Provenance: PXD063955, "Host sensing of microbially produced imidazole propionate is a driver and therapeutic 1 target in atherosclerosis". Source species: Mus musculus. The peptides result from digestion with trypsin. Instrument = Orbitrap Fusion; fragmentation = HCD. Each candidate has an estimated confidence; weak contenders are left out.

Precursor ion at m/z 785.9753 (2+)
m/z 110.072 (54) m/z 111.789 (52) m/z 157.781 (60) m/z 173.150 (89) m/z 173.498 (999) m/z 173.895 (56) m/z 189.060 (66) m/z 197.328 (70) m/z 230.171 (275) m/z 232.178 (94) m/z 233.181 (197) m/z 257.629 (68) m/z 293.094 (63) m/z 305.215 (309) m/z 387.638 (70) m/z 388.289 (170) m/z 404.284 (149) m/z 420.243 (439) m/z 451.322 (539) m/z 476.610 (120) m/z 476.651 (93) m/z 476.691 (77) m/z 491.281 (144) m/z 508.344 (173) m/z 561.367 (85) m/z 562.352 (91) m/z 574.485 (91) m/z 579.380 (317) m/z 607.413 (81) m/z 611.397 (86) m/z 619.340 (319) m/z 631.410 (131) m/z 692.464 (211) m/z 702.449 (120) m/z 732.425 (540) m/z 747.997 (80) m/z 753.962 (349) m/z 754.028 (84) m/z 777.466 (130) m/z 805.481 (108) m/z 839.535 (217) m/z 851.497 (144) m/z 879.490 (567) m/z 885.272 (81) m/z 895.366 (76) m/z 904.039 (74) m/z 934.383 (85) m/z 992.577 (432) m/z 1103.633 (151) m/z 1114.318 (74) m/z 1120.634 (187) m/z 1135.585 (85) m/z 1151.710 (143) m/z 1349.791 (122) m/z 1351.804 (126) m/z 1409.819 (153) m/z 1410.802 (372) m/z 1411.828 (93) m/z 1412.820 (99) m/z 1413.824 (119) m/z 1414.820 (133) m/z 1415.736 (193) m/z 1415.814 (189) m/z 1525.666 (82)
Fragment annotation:
451.322,y1
579.380,y2
692.464,y3
839.535,y4
1151.710,y7
420.243,b1
491.281,b2
619.340,b3
732.425,b4
879.490,b5
992.577,b6
1120.634,b7
561.367,y2-18
562.352,y2-17
851.497,a5
777.466,p-17^2+
305.215,cleaved tag
Leading candidate: [+304.2071]-DAQLFIQK[+304.2071], confident, 99%
Mods: a TMTpro tag on the N-terminus and a TMTpro tag on K8
Formula: C60[13C]14H121N13[15N]4O19
Precursor error: -1.0 ppm
Intensity explained: 43%
Cleavages seen: 7 of 7
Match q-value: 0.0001
Residues whose order the peaks leave open: none